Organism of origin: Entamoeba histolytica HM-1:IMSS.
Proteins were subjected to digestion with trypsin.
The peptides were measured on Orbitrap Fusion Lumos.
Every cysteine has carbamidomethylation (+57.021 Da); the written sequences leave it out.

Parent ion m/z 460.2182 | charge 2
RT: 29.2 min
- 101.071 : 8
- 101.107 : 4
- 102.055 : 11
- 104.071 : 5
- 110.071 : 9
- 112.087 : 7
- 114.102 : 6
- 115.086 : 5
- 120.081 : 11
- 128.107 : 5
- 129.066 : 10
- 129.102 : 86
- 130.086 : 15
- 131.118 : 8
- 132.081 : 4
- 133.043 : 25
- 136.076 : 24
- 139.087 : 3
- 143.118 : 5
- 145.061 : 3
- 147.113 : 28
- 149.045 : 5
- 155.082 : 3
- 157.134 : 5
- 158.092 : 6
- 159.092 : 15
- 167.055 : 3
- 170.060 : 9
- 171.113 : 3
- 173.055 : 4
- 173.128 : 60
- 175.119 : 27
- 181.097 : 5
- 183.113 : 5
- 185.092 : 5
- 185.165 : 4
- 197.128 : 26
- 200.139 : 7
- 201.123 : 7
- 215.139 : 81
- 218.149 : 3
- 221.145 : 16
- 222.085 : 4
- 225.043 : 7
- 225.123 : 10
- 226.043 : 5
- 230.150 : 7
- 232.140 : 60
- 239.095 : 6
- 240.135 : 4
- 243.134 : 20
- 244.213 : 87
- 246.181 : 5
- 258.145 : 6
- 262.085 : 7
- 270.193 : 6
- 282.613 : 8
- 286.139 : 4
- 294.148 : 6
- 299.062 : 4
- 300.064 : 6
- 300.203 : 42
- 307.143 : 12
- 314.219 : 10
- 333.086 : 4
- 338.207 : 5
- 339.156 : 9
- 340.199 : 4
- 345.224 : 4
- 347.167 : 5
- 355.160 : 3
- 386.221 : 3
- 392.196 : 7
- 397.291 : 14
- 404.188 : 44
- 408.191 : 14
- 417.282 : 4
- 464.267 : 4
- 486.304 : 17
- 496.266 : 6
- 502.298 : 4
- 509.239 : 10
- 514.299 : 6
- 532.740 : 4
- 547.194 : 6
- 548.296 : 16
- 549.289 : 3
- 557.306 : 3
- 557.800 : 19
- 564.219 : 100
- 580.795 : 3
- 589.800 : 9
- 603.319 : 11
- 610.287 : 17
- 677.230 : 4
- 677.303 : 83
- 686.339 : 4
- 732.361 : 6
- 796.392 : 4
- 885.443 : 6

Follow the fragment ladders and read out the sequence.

The precursor at m/z 460.2182 with charge 2+ has a neutral mass of 918.422 Da.

y series, read from the C-terminus, beginning at water plus a proton (19.018):
y1 175.119: +156.101 = R
y2 232.140: +57.021 = G
y3 347.167: +115.027 = D
y4 404.188: +57.021 = G
y5 564.219: +160.031 = C(+57.02)
y6 677.303: +113.084 = L/I
The last y ion falls 242.13 short of MH+, which corresponds to a gap consistent with E + L/I, or K + N

Together the steps give (242.13 Da)LCGDGR, with each open stretch written as its mass. Leu and Ile weigh the same, so both are written L.

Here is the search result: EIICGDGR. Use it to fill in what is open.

- EI: calculated 242.127, observed 242.13
Peptide mass: 918.423 Da (calculated).

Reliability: high, 99%
Matched peaks: 102.055 (a1); 112.087 (immonium R-NH3); 133.043 (immonium C(cam)); 158.092 (y1-NH3); 175.119 (y1); 215.139 (a2); 225.123 (b2-H2O); 232.140 (y2); 243.134 (b2); 282.613 (y5 2+); 333.086 (internal CGD); 338.207 (b3-H2O); 339.156 (y6 2+); 347.167 (y3); 404.188 (y4); 547.194 (y5-NH3); 564.219 (y5); 677.303 (y6)